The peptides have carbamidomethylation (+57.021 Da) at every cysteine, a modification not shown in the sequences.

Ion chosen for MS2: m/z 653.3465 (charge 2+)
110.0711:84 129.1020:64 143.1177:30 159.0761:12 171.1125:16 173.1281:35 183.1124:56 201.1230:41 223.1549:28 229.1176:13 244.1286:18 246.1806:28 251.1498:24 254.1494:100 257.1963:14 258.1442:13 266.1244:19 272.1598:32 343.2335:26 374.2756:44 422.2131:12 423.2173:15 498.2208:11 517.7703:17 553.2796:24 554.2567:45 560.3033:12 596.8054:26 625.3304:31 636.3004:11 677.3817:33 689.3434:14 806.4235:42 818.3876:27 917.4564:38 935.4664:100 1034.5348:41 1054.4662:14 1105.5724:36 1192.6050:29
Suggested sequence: LSAVEESTDKKV
Match confidence: 0.99
Theoretical neutral mass: 1304.6824 Da
Intensity explained: 64%
Backbone bonds with an ion: 8 of 11
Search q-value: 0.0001
Taxon: Mus musculus
Order taken from the database: S7-D9, K11-V12
Peak assignments: {"AV-CO internal": 143.1177, "SA internal": 159.0761, "AV internal": 171.1125, "a2": 173.1281, "b2-H2O": 183.1124, "b2": 201.1230, "VE internal": 229.1176, "DK internal": 244.1286, "y2": 246.1806, "b3-H2O": 254.1494, "KK internal": 257.1963, "SAV internal": 258.1442, "b3": 272.1598, "y3": 374.2756, "y9++": 517.7703, "y11++": 596.8054, "y6": 677.3817, "y7": 806.4235, "y8-H2O": 917.4564, "y8": 935.4664, "y9": 1034.5348, "y10": 1105.5724, "y11": 1192.6050}

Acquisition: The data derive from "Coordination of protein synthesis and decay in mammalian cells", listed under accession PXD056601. In terms of species, the sample is from Mus musculus. Protein digestion was performed with trypsin. Setup: Orbitrap Exploris 480, HCD.